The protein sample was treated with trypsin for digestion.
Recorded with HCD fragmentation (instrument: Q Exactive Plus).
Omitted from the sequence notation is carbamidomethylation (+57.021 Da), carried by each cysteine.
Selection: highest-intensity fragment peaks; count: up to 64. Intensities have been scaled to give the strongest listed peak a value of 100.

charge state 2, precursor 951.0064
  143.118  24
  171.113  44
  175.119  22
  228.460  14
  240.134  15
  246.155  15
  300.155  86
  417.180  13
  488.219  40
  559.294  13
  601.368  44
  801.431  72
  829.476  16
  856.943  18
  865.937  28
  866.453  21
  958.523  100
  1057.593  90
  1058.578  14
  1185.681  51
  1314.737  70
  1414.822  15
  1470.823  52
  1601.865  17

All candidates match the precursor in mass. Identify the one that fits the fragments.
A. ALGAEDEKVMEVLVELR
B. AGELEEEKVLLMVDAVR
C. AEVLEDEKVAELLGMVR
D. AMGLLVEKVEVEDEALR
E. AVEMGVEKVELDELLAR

E
Count the b and y ions that match: 1 for A, 1 for B, 4 for C, 1 for D and 15 for E.

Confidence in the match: firm, 99%
Labelled peaks: 175.12 = y1; 246.16 = y2; 601.37 = y5; 829.48 = y7; 958.52 = y8; 1057.59 = y9; 1185.68 = y10; 1314.74 = y11; 1470.82 = y13; 1601.87 = y14; 801.43 = y14++; 865.94 = y15++; 171.11 = b2; 300.16 = b3; 488.22 = b5; 856.94 = y15-H2O++; 143.12 = a2; 417.18 = int(VEMG)